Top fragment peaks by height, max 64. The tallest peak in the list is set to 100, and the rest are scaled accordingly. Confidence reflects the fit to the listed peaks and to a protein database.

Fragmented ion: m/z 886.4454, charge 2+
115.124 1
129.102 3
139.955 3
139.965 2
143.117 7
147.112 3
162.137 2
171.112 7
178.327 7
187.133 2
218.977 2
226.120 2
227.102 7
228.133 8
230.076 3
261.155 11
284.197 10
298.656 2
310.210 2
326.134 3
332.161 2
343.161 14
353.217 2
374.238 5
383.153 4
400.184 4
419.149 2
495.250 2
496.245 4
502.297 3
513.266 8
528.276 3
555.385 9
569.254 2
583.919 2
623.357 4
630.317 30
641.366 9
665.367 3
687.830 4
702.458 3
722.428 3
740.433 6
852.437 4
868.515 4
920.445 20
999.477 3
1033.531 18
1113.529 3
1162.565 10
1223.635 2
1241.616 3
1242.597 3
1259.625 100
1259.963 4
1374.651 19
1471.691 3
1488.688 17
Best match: GLINDPEIN(-nh3)GTYQINK
Probability: 70%
Close rivals: none of these (30%)
Observed mass: 1770.876 Da
Identified fragments: 129.10: y1-H2O, 143.12: a2, 147.11: y1, 171.11: b2, 227.10: internal PE, 228.13: internal IN, 230.08: internal ND, 261.16: y2, 284.20: b3, 343.16: internal IND, 374.24: y3, 495.25: b5-H2O, 496.25: b5-NH3, 502.30: y4, 513.27: b5, 630.32: y11^2+, 665.37: y5, 687.83: y12^2+, 852.44: b8, 920.45: y8, 1033.53: y9, 1162.57: y10, 1241.62: y11-H2O, 1242.60: y11-NH3, 1259.63: y11, 1374.65: y12, 1488.69: y13

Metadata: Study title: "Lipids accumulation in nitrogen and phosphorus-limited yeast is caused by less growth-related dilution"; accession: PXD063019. Organisms in this study: Yarrowia lipolytica and Rhodotorula toruloides. Recorded for this sample: strain: IFO0880; material: cells; method: label-free data-dependent acquisition, Orbitrap Fusion Lumos. The proteins underwent trypsin digestion. These are HCD spectra.